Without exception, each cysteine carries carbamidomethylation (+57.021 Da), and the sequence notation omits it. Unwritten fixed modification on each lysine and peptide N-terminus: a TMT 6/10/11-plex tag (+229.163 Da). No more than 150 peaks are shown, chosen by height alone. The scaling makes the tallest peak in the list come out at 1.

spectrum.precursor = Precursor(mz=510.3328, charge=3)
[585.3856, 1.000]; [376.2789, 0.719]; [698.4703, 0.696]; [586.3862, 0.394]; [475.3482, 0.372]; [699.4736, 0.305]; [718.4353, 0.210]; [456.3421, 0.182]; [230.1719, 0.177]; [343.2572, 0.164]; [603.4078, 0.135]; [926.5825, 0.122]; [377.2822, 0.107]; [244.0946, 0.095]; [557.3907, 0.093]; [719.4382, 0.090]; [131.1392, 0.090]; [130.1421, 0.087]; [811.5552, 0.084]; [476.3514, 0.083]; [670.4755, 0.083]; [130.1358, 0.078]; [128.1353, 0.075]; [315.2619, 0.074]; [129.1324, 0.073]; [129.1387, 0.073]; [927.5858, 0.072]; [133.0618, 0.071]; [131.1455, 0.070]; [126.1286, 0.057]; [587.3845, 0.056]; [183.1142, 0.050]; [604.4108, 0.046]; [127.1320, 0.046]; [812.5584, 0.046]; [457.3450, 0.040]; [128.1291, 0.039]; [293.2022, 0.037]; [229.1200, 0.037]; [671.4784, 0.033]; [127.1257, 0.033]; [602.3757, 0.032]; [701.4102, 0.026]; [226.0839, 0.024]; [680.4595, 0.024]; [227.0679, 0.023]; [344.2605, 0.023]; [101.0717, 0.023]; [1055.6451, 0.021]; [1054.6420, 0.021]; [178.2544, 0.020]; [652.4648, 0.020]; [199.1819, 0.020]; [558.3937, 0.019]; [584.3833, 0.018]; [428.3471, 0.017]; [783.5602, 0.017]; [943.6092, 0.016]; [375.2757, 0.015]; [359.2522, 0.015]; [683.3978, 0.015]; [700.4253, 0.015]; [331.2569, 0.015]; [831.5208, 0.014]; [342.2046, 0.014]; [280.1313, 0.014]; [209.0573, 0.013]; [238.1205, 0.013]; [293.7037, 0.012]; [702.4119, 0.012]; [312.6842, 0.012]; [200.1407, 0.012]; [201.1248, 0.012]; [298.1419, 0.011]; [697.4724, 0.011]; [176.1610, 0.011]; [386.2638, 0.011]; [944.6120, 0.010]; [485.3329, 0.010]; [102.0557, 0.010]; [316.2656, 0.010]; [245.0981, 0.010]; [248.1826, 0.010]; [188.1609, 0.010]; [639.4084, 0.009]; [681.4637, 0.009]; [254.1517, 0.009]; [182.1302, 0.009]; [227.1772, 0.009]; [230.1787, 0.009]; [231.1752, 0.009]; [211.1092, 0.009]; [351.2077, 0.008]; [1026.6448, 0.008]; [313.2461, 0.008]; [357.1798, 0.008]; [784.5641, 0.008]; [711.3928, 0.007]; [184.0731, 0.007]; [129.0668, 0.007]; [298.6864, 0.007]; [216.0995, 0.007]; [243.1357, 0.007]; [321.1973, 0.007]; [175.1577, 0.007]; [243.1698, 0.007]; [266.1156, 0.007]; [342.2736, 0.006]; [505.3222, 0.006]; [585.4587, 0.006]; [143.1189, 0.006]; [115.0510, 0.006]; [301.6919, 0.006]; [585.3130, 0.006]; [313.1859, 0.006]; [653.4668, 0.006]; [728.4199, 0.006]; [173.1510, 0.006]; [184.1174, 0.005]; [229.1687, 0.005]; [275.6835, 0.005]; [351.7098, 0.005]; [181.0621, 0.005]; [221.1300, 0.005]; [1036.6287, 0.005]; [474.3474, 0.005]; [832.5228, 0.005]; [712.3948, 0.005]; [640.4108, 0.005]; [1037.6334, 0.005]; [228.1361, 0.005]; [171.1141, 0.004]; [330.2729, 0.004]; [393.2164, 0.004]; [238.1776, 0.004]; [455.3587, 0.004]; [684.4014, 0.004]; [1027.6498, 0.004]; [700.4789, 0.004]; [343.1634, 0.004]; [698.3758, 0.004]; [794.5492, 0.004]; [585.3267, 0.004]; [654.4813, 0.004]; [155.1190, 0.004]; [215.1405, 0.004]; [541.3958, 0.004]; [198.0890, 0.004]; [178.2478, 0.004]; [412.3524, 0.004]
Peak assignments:
376.28: y1
475.35: y2
238.18: y2^2
603.41: y3
718.44: y4
831.52: y5
343.26: b1
456.34: b2
585.39: b3
698.47: b4
811.56: b5
926.58: b6
1054.64: b7
359.25: y1-NH3
700.43: y4-H2O
701.41: y4-NH3
351.21: y4-NH3^2
1055.65: y7-H2O
680.46: b4-H2O
1036.63: b7-H2O
315.26: a1
428.35: a2
557.39: a3
670.48: a4
783.56: a5
1026.64: a7
199.18: int. LI-CO
200.14: int. QV-CO
201.12: int. ID-CO
215.14: int. LE-CO
216.10: int. DQ-CO
227.18: int. LI
228.14: int. QV
229.12: int. ID
243.14: int. LE
244.09: int. DQ
342.20: int. LID
343.16: int. DQV
357.18: int. IDQ
101.07: imm Q
102.06: imm E
230.17: whole tag
126.13: tag reporter
127.13: tag reporter
127.13: tag reporter
128.13: tag reporter
128.14: tag reporter
129.13: tag reporter
129.14: tag reporter
130.14: tag reporter
130.14: tag reporter
131.14: tag reporter
131.15: tag reporter
231.18: whole tag M+1
245.10: int. DQ M+1
316.27: a1 M+1
344.26: b1 M+1
351.71: y4-NH3^2 M+1
377.28: y1 M+1
457.35: b2 M+1
476.35: y2 M+1
558.39: a3 M+1
586.39: b3 M+1
587.38: b3 M+2
604.41: y3 M+1
671.48: a4 M+1
681.46: b4-H2O M+1
699.47: b4 M+1
700.48: b4 M+2
702.41: y4-NH3 M+1
719.44: y4 M+1
784.56: a5 M+1
812.56: b5 M+1
832.52: y5 M+1
927.59: b6 M+1
1027.65: a7 M+1
1037.63: b7-H2O M+1
What it could be:
1. ILELIDQVK - 99%
PTMs: only the fixed ones; Mass error: +8.1 ppm; Share of listed intensity explained: 90%; Backbone bonds with an ion: 8 of 8; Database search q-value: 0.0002; Protein: Threonylcarbamoyladenosine tRNA methylthiotransferase MtaB (Dhaf_4295, B8FUN0); Protein positions: 113-121; Neutral mass: 1527.977 Da

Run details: Species sampled: Desulfitobacterium hafniense DCB-2. Experimental condition: strain: DCB-2; material: cells; extract: OFF-Gel peptide fraction; fraction: 02. The proteins had been digested by trypsin. Which instrument and fragmentation? Orbitrap Fusion Lumos and HCD.